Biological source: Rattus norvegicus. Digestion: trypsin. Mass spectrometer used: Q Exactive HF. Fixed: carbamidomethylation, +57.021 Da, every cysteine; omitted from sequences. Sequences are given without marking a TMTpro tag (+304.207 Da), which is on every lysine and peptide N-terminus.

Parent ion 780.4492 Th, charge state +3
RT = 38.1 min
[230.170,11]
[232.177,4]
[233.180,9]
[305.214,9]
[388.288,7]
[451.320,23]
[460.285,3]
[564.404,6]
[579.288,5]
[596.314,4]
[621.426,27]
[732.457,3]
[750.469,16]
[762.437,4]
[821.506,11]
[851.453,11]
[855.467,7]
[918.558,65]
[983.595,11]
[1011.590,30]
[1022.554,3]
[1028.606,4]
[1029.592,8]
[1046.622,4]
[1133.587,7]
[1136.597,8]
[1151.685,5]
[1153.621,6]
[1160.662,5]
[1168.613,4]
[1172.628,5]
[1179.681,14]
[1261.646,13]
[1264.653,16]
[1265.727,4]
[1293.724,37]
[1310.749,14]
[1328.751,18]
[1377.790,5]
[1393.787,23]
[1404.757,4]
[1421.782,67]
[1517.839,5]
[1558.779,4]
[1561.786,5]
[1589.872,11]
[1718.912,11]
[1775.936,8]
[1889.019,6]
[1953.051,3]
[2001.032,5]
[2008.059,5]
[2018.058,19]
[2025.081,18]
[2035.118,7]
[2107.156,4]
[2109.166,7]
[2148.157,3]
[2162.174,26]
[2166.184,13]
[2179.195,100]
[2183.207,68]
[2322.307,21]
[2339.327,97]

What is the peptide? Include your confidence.
GGCKPANQPAEGLK
Estimated confidence: 99%
Other possibilities: none close

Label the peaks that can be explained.
451.320 is y1, 564.404 is y2, 621.426 is y3, 750.469 is y4, 821.506 is y5, 918.558 is y6, 1046.622 is y7, 1160.662 is y8, 1328.751 is y10, 579.288 is b3, 1011.590 is b4, 1179.681 is b6, 1293.724 is b7, 1421.782 is b8, 1589.872 is b10, 1718.912 is b11, 1775.936 is b12, 1889.019 is b13, 732.457 is y4-H2O, 1028.606 is y7-H2O, 1029.592 is y7-NH3, 1310.749 is y10-H2O, 1404.757 is b8-NH3, 851.453 is b11-NH3++, 983.595 is a4, 1151.685 is a6, 1265.727 is a7, 1393.787 is a8, 2339.327 is precursor, 305.214 is cleaved tag

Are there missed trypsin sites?
The peptide contains none.

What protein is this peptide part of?
GPRIN family member 3 (Gprin3, A0ABK0LZG4), residues 454 to 467.